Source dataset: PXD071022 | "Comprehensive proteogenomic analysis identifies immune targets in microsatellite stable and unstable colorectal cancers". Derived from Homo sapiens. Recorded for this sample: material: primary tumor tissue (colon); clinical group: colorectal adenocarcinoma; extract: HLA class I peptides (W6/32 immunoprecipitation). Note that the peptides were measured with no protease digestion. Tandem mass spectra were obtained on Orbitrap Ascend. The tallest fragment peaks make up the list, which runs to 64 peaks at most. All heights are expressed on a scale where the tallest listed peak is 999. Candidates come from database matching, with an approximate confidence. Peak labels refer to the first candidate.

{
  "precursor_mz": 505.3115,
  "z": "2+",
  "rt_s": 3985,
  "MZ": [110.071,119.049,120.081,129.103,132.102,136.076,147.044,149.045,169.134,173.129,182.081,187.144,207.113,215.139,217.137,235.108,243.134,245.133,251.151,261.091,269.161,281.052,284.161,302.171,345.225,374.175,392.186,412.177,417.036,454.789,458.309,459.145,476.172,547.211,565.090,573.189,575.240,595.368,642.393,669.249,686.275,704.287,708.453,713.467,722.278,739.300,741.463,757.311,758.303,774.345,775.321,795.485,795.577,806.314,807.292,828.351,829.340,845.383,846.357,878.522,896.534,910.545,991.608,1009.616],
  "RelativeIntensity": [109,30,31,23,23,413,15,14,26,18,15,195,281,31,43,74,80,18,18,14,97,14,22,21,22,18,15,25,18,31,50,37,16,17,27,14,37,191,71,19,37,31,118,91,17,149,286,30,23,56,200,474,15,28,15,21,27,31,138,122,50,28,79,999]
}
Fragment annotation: [(132.102, "y1"), (269.161, "y2"), (595.368, "y5"), (708.453, "y6"), (795.485, "y7"), (896.534, "y8"), (215.139, "b2"), (302.171, "b3"), (741.463, "b7"), (878.522, "b8"), (251.151, "y2-H2O"), (284.161, "b3-H2O"), (187.144, "a2"), (713.467, "a7"), (1009.616, "p"), (110.071, "imm(H)")]
Assignment: LTSLVRAHL [very high]
PTMs: none
Calculated monoisotopic mass: 1008.6080 Da
Intensity explained: 54%
Bonds covered: 6 of 8
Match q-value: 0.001
From protein: Nuclear receptor subfamily 4immunitygroup A member 1 (NR4A1, P22736)
Species: Homo sapiens
Precursor neutral mass: 1008.608 Da
Residues whose order the peaks leave open: V5-A7